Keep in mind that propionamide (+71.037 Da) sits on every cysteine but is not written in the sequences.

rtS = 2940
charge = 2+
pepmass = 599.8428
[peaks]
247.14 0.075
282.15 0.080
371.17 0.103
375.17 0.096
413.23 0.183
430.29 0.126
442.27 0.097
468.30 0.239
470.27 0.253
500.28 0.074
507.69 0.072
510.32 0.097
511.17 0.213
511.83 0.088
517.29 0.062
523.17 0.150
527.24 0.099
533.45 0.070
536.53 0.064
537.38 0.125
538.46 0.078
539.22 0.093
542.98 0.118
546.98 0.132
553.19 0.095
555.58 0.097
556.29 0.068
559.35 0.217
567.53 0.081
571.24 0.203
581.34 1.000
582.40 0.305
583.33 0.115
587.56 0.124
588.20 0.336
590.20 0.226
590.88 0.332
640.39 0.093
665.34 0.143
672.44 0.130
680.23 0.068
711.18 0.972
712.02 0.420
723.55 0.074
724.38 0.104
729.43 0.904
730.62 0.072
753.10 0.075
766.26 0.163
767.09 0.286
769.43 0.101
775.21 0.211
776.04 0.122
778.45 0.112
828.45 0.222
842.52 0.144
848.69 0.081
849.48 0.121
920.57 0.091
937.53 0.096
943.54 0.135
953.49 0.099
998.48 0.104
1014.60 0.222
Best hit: LAADVGLEAIAR, 0.99
Modifications: none; Elemental formula: C52H91N15O17; Precursor mass error: -0.6 ppm; Explained intensity: 30%; Bond coverage: 8 of 11
Annotation:
y4: 430.29
y5: 559.35
y6: 672.44
y7: 729.43
y8: 828.45
y9: 943.54
y10: 1014.60
y10++: 507.69
b4: 371.17
b5: 470.27
b6: 527.24
b7: 640.39
b8: 769.43
b10: 953.49
y4-NH3: 413.23
a5: 442.27
prec-H2O++: 590.88
y7 isotope: 730.62

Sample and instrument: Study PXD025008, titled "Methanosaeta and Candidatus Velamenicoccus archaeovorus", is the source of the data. Experimental condition: run type: fraction series; organism: Methanosaeta and Candidatus Velamenicoccus archaeovorus (enrichment culture); material: cells; medium: methanogenic medium with limonene as carbon source; extract: 10 000 S pellet (10kS cells); fraction: gel slice 04. Digested with trypsin. Instrument: LTQ Orbitrap Velos, CID. Low-resolution MS/MS; allow 0.5 m/z on fragment masses.